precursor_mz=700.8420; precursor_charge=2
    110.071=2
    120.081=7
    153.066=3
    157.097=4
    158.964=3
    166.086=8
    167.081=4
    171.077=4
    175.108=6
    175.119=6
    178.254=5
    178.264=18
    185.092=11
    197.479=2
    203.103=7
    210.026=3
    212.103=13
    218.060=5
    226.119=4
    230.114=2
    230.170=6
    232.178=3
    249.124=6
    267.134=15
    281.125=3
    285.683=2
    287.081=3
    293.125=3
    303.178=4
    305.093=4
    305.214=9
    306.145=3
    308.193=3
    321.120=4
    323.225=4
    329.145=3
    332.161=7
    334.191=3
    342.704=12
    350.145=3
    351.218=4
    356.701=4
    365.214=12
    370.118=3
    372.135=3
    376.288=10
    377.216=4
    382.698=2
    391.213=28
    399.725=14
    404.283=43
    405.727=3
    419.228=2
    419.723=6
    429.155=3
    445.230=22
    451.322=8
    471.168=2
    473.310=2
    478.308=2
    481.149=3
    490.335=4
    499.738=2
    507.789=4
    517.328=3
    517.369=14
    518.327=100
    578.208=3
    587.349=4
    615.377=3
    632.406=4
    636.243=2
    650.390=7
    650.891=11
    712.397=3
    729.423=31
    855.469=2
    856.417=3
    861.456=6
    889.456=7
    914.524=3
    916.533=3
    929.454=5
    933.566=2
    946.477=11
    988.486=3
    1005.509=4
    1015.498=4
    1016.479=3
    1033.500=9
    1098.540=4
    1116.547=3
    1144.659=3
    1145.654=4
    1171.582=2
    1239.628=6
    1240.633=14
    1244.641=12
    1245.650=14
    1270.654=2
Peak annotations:
y1 +F: 166.086
y2 +T: 267.134
b1 +(+304.21)-V: 404.283
b2 +N: 518.327
b3 +P: 615.377
b4 +N: 729.423
b5 +C(+57.02): 889.456
b6 +G: 946.477
b7 +S: 1033.500
y2-H2O: 249.124
b4-NH3: 712.397
b6-NH3: 929.454
b7-H2O: 1015.498
b7-NH3: 1016.479
b8-H2O: 1116.547
a1: 376.288
a2: 490.335
a5: 861.456
a7: 1005.509
internal C(+57.02)GS-H2O: 287.081
internal C(+57.02)GS: 305.093
internal PNC(+57.02): 372.135
internal PNC(+57.02)G: 429.155
F immonium: 120.081
cleaved tag: 305.214
Possible peptides:
* (+304.21)-VNPNC(+57.02)GSTTF, 99%
Molecular formula: C53[13C]7H94N14[15N]2O20S; Cleavages seen: 9 of 9; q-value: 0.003; Observed mass: 1399.669 Da

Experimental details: Material from Mus musculus was analysed. The digestion used trypsin. Acquisition: HCD on Orbitrap Fusion Lumos.